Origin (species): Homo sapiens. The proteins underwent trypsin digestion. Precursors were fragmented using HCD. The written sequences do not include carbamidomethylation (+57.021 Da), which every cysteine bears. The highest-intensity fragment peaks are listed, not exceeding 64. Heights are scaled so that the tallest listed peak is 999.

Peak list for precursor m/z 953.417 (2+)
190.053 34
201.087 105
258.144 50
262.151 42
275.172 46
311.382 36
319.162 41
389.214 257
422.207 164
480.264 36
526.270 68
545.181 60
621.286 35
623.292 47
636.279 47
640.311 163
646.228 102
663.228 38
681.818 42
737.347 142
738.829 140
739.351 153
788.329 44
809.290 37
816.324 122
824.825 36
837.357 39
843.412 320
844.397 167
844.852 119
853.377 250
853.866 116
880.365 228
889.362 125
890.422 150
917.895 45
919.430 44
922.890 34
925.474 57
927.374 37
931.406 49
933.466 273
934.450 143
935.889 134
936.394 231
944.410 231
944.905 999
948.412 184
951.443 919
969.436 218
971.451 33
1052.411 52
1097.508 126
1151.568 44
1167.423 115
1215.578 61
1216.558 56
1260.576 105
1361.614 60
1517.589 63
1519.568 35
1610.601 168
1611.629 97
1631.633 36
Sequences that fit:
1. AENDDTYKDDVNHNQK | 99%
PTMs: none
Elemental formula: C77H116N24O33
Theoretical neutral mass: 1904.8137 Da
Share of listed intensity explained: 58%
From protein: Mitogen-activated protein kinase kinase kinase 1 (MAP3K1, Q13233)
Position in protein: 1161-1176
Organism: Homo sapiens
Peak annotations:
ion	m/z
b2	201.087
y2-NH3	258.144
y2	275.172
y3	389.214
y4	526.270
b5	545.181
y5-NH3	623.292
y5	640.311
b6	646.228
y12²⁺	738.829
b7	809.290
b14²⁺	816.324
y14-NH3²⁺	844.852
y14²⁺	853.377
b15²⁺	880.365
y15²⁺	917.895
prec-H2O²⁺	944.410
prec-NH3²⁺	944.905
y8-H2O	951.443
y8	969.436
b9	1052.411
y9	1097.508
b10	1167.423
y10	1260.576
y11	1361.614
b13	1517.589
b14	1631.633